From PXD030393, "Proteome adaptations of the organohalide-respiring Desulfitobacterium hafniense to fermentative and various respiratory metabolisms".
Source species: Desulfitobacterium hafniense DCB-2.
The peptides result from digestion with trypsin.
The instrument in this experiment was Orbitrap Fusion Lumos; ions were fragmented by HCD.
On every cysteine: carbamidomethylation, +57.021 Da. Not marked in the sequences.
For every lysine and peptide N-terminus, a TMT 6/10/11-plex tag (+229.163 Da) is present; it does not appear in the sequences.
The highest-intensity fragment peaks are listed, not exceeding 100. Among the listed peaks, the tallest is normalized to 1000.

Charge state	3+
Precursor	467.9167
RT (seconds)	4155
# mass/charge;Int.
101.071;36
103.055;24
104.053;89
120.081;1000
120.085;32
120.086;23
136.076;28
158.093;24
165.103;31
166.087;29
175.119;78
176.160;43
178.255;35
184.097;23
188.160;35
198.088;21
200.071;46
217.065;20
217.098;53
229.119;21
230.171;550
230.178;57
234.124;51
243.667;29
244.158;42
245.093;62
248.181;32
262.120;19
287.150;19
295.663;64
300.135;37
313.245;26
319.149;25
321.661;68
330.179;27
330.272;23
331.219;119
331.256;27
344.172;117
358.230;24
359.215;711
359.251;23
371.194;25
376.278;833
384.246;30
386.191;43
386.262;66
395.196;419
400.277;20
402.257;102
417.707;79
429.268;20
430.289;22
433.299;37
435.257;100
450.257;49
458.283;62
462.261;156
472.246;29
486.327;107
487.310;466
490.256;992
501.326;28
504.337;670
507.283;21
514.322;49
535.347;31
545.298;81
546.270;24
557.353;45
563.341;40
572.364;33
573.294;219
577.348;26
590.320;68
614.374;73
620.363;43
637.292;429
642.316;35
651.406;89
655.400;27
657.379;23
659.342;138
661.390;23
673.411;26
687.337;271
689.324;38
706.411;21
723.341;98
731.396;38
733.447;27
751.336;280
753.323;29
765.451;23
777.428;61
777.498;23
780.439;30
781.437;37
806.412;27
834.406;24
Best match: EMM[Oxidation]NFQK [high, 99%]
Calculated mass: 1400.7198 Da | Explained intensity: 68% | Backbone bonds with an ion: 6 of 6 | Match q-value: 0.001 | Protein's organism: Desulfitobacterium hafniense | Neutral mass: 1400.728 Da | Order not fixed by the main ion series: none
Ion assignments: y1 = 376.278 | y2 = 504.337 | y3 = 651.406 | y4 = 765.451 | b1 = 359.215 | b2 = 490.256 | b3 = 637.292 | b4 = 751.336 | y1-NH3 = 359.251 | y2-H2O = 486.327 | y2-NH3 = 487.310 | y2-NH3^2+ = 244.158 | b2-H2O = 472.246 | b3-CH4SO = 573.294 | b4-CH4SO = 687.337 | b5-CH4SO = 834.406 | a1 = 331.219 | a2 = 462.261 | a4 = 723.341 | NF-CO internal = 234.124 | NF internal = 262.120 | immonium Q = 101.071 | immonium M = 104.053 | immonium F = 120.081 | tag ion = 230.171